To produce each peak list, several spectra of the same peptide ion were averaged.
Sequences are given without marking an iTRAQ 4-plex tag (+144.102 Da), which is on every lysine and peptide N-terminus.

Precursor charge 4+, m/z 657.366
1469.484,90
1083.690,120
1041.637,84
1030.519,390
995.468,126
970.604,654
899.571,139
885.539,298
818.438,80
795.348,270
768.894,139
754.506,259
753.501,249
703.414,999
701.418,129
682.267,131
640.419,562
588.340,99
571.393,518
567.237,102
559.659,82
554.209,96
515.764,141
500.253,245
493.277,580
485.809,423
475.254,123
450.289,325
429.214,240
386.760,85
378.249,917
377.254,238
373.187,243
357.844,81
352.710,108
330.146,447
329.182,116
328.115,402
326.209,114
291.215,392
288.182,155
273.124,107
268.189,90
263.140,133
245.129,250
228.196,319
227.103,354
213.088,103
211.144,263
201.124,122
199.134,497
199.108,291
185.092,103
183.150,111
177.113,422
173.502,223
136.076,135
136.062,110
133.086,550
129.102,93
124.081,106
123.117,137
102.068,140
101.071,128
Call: TVLLSIQALLSSPEPDDPLDSK
Confidence: 90%
PTMs: only the fixed ones
Formula: C111[13C]6H196N26[15N]2O39
Monoisotopic mass: 2625.4356 Da
Bonds covered: 10 of 21
Residues whose order the peaks leave open: T1-L4, S5-Q7, L10-E14, P15-D16, P18-L19
Ions assigned: 291.215 = y1 | 378.249 = y2 | 493.277 = y3 | 703.414 = y5 | 818.438 = y6 | 1030.519 = y8 | 515.764 = y8++ | 571.393 = b4 | 899.571 = b7 | 970.604 = b8 | 1083.690 = b9 | 588.340 = y4-H2O | 640.419 = b5-H2O | 753.501 = b6-H2O | 328.115 = int PDD | 329.182 = int SIQ | 554.209 = int PEPDD | 101.071 = Q immonium

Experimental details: Origin (species): Plasmodium falciparum. Fragmentation by HCD.